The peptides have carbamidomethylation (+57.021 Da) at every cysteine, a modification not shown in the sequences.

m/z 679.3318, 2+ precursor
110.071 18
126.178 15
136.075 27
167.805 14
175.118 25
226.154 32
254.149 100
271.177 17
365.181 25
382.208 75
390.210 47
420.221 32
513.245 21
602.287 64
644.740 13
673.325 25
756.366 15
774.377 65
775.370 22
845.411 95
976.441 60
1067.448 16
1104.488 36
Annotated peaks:
ion	m/z
y1 +R	175.118
y3 +SQ	390.210
y5 +PD	602.287
y6 +A	673.325
y7 +T	774.377
y8 +A	845.411
y9 +M	976.441
b2 +[+26.0157]-IN	254.149
b3 +Q	382.208
b4 +M	513.245
b7 +ATA	756.366
b3-NH3	365.181
a2	226.154
Sequences that fit: {"[+26.0157]-INQMATAPDSQR": 0.75}
Measured neutral mass: 1356.649 Da

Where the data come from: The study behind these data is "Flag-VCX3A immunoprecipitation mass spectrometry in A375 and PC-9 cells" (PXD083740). The sample originates from Homo sapiens. The sample: material: nuclear extract; genotype: doxycycline-inducible 3xFlag-VCX3A; extract: anti-Flag immunoprecipitate. The digesting enzyme was trypsin. Data were collected with HCD fragmentation on Q Exactive HF.